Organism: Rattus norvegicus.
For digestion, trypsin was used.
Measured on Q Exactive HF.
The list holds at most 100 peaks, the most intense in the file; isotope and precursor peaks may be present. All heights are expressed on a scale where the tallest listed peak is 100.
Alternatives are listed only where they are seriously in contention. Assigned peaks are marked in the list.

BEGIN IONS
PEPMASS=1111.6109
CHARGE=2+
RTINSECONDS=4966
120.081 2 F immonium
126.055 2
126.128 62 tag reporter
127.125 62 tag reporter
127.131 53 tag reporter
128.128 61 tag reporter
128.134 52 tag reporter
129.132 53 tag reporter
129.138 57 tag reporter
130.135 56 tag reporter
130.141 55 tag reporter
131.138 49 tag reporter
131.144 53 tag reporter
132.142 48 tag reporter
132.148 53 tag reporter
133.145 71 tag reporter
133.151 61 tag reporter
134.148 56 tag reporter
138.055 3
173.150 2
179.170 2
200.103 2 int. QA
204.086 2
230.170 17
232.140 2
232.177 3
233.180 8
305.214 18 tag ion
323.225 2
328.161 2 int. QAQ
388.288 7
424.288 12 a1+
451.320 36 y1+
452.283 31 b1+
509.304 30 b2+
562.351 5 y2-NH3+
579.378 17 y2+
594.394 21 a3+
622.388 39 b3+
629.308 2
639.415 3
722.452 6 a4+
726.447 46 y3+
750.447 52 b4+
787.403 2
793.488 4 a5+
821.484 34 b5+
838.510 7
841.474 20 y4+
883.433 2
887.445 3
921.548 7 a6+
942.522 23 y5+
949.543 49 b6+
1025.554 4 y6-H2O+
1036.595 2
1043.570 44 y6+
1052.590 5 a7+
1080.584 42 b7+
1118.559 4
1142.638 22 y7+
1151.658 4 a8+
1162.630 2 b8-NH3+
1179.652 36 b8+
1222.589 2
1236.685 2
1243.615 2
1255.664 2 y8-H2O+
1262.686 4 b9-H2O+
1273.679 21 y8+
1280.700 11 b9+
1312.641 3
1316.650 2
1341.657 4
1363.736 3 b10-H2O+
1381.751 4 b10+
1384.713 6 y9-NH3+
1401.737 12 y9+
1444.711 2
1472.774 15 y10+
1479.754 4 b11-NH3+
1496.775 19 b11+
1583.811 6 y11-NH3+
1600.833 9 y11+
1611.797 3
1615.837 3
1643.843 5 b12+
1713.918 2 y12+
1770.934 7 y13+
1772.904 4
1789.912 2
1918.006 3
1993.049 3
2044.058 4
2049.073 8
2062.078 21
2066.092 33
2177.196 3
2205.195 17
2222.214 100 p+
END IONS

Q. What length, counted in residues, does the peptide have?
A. It has 14 residues.

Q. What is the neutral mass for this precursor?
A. In daltons, 2221.207, from (m/z − 1.00728) × 2.

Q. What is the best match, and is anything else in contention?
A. [TMTpro]-FGIQAQMVTTDFQK[TMTpro]
Probability correct: 0.99
Other candidates: -

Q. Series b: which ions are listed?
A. b1, b2, b3, b4, b5, b6, b7, b8, b9, b10, b11 and b12.

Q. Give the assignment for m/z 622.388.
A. The m/z 622.388 peak is b3+, meaning the first 3 residues (FGI), charge 1+.